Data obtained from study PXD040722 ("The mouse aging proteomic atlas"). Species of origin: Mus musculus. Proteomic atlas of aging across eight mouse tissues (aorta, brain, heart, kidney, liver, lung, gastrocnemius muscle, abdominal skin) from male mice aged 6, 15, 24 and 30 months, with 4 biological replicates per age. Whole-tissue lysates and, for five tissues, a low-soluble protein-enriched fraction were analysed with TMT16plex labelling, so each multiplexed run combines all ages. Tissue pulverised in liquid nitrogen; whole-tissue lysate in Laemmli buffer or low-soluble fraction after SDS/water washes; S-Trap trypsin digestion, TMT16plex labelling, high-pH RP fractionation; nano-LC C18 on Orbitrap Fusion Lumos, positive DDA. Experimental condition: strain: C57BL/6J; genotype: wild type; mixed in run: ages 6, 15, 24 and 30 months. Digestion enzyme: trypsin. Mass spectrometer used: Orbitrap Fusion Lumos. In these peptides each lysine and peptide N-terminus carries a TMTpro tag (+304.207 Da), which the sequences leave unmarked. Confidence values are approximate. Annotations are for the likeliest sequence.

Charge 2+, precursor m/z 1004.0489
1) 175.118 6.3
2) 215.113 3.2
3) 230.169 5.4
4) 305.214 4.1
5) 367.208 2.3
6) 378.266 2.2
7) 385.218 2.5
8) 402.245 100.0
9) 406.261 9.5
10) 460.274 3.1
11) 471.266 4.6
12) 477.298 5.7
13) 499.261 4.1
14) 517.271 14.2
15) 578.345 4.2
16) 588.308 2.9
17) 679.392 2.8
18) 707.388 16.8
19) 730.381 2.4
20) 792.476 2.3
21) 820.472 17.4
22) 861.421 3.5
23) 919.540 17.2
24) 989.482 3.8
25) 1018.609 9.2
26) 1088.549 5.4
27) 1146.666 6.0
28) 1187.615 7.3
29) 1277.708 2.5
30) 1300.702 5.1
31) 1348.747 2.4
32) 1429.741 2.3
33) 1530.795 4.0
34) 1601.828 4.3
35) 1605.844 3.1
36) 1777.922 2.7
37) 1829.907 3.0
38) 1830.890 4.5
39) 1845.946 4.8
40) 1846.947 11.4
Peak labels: y1 +R (175.118); y4 +GIG (402.245); y5 +N[+0.9840] (517.271); y6 +A (588.308); y8 +AA (730.381); y9 +M (861.421); y10 +Q (989.482); y11 +V (1088.549); y12 +V (1187.615); y13 +I (1300.702); y14 +E (1429.741); y15 +T (1530.795); y16 +A (1601.828); b1 +T (406.261); b2 +A (477.298); b3 +T (578.345); b4 +E (707.388); b5 +I (820.472); b6 +V (919.540); b7 +V (1018.609); b8 +Q (1146.666); b9 +M (1277.708); b10 +A (1348.747); b13 +AAN[+0.9840] (1605.844); y2-NH3 (215.113); y4-NH3 (385.218); a1 (378.266); a4 (679.392); a5 (792.476); cleaved tag (305.214)
Leading candidate: TATEIVVQMAAAN[+0.9840]GIGR (99%)
Theoretical neutral mass: 2006.0791 Da; Precursor error: +2.1 ppm; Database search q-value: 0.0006; From protein: Phosphoglucomutase-like protein 5 (Pgm5, Q8BZF8); Neutral mass: 2006.083 Da; Residues the ladder does not order: G14-G16